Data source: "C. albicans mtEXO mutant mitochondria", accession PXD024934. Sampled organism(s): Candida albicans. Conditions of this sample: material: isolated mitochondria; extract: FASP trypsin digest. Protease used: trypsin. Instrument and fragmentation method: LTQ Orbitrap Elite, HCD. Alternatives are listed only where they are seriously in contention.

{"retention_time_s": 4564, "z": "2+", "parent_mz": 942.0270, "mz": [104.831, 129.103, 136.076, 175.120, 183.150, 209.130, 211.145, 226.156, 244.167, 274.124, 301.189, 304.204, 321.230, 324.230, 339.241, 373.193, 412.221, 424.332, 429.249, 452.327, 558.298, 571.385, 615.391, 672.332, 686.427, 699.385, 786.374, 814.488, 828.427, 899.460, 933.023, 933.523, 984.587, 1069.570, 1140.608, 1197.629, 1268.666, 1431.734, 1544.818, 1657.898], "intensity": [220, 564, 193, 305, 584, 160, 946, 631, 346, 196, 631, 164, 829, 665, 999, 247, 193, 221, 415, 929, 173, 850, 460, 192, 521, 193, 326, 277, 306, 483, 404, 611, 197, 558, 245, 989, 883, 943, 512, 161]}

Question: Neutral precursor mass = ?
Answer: Take the m/z, subtract 1.00728, multiply what remains by 2, and you get 1882.039 Da.

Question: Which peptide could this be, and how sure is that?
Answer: KPIIYAGAGILNNEQGPK, very high, 99%

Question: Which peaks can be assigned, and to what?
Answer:
129.103  y_1-H2O+
136.076  imm. Y
183.150  internal PI-CO
209.130  b_2-NH3+
211.145  internal PI
226.156  b_2+
244.167  y_2+
301.189  y_3+
321.230  b_3-H2O+
324.230  internal PII
339.241  b_3+
412.221  y_4-NH3+
424.332  a_4+
429.249  y_4+
452.327  b_4+
615.391  b_5+
672.332  y_6+
686.427  b_6+
786.374  y_7+
814.488  b_8+
899.460  y_8+
933.023  p-H2O++
933.523  p-NH3++
984.587  b_10+
1069.570  y_10+
1140.608  y_11+
1197.629  y_12+
1268.666  y_13+
1431.734  y_14+
1544.818  y_15+
1657.898  y_16+

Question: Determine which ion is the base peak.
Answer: m/z 339.241: b_3+, the first 3 residues (KPI), charge 1+.

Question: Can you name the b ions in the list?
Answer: b2, b3, b4, b5, b6, b8 and b10.

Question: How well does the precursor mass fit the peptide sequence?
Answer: From the calculated m/z, 942.0229, an error of +4.4 ppm follows.